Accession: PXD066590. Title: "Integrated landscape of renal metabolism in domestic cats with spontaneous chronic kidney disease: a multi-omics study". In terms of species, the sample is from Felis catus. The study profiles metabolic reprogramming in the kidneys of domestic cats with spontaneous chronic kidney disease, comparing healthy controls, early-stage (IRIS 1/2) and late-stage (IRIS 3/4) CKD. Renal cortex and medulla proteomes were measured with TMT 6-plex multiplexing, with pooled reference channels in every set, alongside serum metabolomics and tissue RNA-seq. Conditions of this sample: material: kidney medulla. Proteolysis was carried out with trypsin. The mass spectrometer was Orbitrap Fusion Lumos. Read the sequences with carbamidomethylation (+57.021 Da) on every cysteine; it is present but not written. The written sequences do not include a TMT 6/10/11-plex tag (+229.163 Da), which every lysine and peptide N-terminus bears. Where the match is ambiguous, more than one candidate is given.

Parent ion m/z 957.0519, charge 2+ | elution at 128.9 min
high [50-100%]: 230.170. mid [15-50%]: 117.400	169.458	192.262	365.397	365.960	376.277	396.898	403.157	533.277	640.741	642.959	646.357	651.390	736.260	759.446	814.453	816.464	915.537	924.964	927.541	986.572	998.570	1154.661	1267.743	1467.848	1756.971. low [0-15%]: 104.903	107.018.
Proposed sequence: ESSIIGVALYSSTK
ID confidence: 99%
Lower-ranked matches: none
Modified residues: only the fixed ones; Monoisotopic mass: 1912.0923 Da; Precursor error: -1.6 ppm; Explained intensity: 67%; Backbone bonds with an ion: 10 of 13; Protein: Enoyl reductase (ER) domain-containing protein (CRYZ, A0ABI7XTE9); Location: 284-297; Order not fixed by the main ion series: E1-S2, S11-T13
Ion assignments:
230.170: tag ion
376.277: y1+
533.277: b3+
646.357: b4+
651.390: y4+
759.446: b5+
814.453: y5+
816.464: b6+
915.537: b7+
927.541: y6+
986.572: b8+
998.570: y7+
1154.661: y9+
1267.743: y10+
1467.848: y12+